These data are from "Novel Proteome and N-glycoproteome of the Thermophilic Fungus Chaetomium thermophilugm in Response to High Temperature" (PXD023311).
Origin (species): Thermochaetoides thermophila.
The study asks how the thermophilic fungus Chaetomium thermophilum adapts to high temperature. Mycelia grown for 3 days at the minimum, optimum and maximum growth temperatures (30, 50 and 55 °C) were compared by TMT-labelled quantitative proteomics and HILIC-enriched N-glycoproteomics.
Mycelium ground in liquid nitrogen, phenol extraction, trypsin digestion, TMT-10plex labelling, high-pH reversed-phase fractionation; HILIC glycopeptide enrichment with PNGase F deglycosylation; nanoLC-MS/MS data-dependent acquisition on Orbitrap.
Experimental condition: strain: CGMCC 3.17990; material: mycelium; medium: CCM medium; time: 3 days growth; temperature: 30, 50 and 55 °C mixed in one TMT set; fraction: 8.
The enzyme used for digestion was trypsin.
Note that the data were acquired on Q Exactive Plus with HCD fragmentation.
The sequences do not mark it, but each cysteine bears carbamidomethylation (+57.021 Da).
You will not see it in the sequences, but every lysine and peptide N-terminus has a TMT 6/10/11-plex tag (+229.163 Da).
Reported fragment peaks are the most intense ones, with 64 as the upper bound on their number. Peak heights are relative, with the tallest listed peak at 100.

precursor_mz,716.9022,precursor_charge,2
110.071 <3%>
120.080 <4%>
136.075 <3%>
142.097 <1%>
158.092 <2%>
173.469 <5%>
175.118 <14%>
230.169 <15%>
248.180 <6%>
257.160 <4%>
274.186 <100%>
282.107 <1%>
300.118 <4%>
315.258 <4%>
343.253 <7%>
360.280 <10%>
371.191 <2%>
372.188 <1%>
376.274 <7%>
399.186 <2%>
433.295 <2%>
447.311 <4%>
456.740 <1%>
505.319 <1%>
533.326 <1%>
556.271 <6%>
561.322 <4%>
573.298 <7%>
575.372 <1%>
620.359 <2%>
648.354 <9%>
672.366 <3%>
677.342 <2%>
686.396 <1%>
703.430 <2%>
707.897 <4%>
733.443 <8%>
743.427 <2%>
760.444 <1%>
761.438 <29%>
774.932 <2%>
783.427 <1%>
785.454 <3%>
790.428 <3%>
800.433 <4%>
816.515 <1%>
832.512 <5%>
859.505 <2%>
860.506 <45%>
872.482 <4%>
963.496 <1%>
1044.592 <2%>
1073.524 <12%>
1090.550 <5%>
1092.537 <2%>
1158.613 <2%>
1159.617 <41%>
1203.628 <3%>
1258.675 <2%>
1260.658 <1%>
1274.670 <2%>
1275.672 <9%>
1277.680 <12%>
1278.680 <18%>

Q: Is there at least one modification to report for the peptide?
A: Yes. Modification list: dioxidation on W2.

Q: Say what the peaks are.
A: 175.118 (y1 +R) | 274.186 (y2 +V) | 573.298 (y5 +PSD) | 672.366 (y6 +V) | 785.454 (y7 +L) | 872.482 (y8 +S) | 1090.550 (y9 +W(+31.99)) | 343.253 (b1 +L) | 561.322 (b2 +W(+31.99)) | 648.354 (b3 +S) | 761.438 (b4 +L) | 860.506 (b5 +V) | 1044.592 (b7 +PS) | 1159.617 (b8 +D) | 1258.675 (b9 +V) | 158.092 (y1-17) | 257.160 (y2-17) | 372.188 (y3-17) | 556.271 (y5-17) | 1073.524 (y9-17) | 743.427 (b4-18) | 315.258 (a1) | 533.326 (a2) | 620.359 (a3) | 733.443 (a4) | 832.512 (a5) | 707.897 (p-18^2) | 282.107 (PSD-18 internal) | 300.118 (PSD internal) | 399.186 (VPSD internal) | 230.169 (whole tag)

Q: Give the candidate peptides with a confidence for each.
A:
  LW(+31.99)SLVPSDVR | 0.90

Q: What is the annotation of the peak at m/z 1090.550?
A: Identity of m/z 1090.550: y9 - the last 9 residues (WSLVPSDVR), charge 1+.

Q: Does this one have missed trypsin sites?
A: No.